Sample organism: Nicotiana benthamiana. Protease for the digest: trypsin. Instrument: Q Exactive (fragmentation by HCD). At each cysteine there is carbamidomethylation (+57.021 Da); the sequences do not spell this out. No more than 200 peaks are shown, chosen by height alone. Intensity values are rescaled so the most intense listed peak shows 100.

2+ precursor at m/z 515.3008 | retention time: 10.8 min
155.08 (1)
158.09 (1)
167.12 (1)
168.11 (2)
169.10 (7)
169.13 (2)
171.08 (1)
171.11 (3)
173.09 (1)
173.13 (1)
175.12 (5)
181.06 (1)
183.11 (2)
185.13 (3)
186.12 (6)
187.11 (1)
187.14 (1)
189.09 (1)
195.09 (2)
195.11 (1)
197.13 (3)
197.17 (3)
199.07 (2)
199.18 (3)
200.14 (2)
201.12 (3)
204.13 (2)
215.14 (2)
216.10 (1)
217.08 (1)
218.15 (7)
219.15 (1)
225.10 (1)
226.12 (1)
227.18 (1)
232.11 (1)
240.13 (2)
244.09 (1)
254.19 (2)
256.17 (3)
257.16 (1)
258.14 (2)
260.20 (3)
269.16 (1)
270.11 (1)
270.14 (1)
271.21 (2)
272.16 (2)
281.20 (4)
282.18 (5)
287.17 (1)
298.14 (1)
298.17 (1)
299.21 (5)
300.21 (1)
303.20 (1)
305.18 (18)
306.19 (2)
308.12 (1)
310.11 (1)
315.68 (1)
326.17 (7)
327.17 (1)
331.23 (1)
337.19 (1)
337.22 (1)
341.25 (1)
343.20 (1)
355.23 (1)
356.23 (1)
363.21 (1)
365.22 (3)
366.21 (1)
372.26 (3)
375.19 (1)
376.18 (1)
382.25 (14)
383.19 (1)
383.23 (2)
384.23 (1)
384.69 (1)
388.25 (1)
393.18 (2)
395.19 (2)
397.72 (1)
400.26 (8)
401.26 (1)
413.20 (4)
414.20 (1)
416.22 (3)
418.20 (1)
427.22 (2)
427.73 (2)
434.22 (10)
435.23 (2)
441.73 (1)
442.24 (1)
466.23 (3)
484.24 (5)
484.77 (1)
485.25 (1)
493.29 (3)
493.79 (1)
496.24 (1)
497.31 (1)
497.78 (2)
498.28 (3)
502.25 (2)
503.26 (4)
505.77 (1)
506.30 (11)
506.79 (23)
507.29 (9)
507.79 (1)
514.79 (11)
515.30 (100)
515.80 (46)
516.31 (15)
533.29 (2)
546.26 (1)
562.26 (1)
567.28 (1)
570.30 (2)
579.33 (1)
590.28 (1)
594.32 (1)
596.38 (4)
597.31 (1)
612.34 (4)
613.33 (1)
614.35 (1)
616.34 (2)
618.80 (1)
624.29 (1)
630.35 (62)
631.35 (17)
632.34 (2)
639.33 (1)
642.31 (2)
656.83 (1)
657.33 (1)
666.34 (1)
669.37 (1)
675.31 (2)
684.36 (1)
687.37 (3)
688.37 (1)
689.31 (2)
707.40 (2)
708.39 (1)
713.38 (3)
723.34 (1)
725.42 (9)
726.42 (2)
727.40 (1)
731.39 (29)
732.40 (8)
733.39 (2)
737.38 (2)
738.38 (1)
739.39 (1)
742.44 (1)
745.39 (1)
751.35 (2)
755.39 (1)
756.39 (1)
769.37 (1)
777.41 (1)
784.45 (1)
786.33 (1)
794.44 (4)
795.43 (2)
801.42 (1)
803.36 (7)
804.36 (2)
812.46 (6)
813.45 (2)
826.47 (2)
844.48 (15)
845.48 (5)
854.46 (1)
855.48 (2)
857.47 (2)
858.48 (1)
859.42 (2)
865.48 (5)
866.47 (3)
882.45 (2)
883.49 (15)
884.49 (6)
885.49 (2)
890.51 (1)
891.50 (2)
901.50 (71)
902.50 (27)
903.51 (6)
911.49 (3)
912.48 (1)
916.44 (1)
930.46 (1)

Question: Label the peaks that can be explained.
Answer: 168.11 (b2-H2O) | 169.10 (b2-NH3) | 169.13 (int(PV-CO)) | 171.11 (int(GL)) | 186.12 (b2) | 187.14 (int(LT-CO)) | 189.09 (int(ES-CO)) | 197.13 (int(PV)) | 199.07 (int(ES-H2O)) | 200.14 (y2-H2O) | 201.12 (y2-NH3) | 215.14 (int(LT)) | 217.08 (int(ES)) | 218.15 (y2) | 219.15 (y2 13C) | 258.14 (y5-H2O^2+) | 271.21 (a3) | 272.16 (int(GLT)) | 281.20 (b3-H2O) | 282.18 (b3-NH3) | 287.17 (y3-H2O) | 299.21 (b3) | 300.21 (b3 13C) | 305.18 (y3) | 306.19 (y3 13C) | 315.68 (y6^2+) | 326.17 (int(PVE)) | 327.17 (int(PVE) 13C) | 363.21 (b7^2+) | 372.26 (a4) | 382.25 (b4-H2O) | 397.72 (b8-H2O^2+) | 400.26 (b4) | 401.26 (b4 13C) | 413.20 (int(PVES)) | 416.22 (y4-H2O) | 427.22 (int(TPVE)) | 434.22 (y4) | 435.23 (y4 13C) | 497.31 (b5) | 506.30 (prec-H2O^2+) | 506.79 (prec-NH3^2+) | 507.29 (prec-NH3^2+ 13C) | 507.79 (prec-NH3^2+ 13C2) | 515.30 (prec^2+) | 515.80 (prec^2+ 13C) | 516.31 (prec^2+ 13C2) | 533.29 (y5) | 596.38 (b6) | 612.34 (y6-H2O) | 630.35 (y6) | 631.35 (y6 13C) | 707.40 (b7-H2O) | 708.39 (b7-NH3) | 713.38 (y7-H2O) | 725.42 (b7) | 726.42 (b7 13C) | 731.39 (y7) | 732.40 (y7 13C) | 794.44 (b8-H2O) | 812.46 (b8) | 826.47 (y8-H2O) | 844.48 (y8) | 845.48 (y8 13C) | 865.48 (b9-H2O) | 883.49 (b9) | 884.49 (b9 13C) | 885.49 (b9 13C2) | 901.50 (y9) | 902.50 (y9 13C) | 903.51 (y9 13C2)

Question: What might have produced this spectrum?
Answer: KGLTPVESAK
P(correct): 0.99
Alternative assignments: none found

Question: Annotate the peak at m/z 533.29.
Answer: Identity of m/z 533.29: y5 - the last 5 residues (VESAK), charge 1+.